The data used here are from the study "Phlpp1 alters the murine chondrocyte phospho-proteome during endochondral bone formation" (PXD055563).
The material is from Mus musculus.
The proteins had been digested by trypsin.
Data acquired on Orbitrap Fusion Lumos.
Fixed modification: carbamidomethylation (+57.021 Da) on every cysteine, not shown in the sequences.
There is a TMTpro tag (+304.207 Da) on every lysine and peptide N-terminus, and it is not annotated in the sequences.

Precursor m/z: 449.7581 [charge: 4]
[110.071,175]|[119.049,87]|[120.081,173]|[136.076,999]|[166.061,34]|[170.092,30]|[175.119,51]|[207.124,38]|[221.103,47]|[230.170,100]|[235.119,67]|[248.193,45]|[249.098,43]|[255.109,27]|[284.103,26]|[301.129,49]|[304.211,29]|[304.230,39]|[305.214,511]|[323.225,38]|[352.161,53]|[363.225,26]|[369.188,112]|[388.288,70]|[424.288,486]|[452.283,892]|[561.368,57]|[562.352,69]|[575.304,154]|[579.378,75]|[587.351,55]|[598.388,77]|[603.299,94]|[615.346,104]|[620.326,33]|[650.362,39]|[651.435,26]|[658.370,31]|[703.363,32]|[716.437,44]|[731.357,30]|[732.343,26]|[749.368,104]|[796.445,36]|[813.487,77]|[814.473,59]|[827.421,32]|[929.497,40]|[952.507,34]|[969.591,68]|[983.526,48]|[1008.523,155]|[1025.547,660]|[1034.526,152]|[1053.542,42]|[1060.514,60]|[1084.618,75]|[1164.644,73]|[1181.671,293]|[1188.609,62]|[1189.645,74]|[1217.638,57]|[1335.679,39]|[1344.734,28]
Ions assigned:
ion	m/z
immonium H	110.071
immonium F	120.081
immonium Y	136.076
int. PH-CO	207.124
int. PH	235.119
cleaved tag	305.214
int. PDR	369.188
a1+	424.288
b1+	452.283
y2-H2O+	561.368
y2-NH3+	562.352
y2+	579.378
a2+	587.351
int. PDRPH	603.299
b2+	615.346
y3+	716.437
int. PDRPHQ	731.357
y4+	813.487
b4+	827.421
y5+	969.591
b5+	983.526
y6+	1084.618
y7-NH3+	1164.644
y7+	1181.671
a7+	1189.645
b7+	1217.638
y8+	1344.734
Suggested sequence: FYPDRPHQK
Match confidence: 0.99
Modifications: only the fixed ones | Mass error: +0.4 ppm | Backbone bonds with an ion: 7 of 8 | Source protein: Ubiquitin carboxyl-terminal hydrolase 7 (Usp7, Q6A4J8) | Protein's organism: Mus musculus | Neutral mass: 1795.003 Da | Residues the ladder does not order: Q8-K9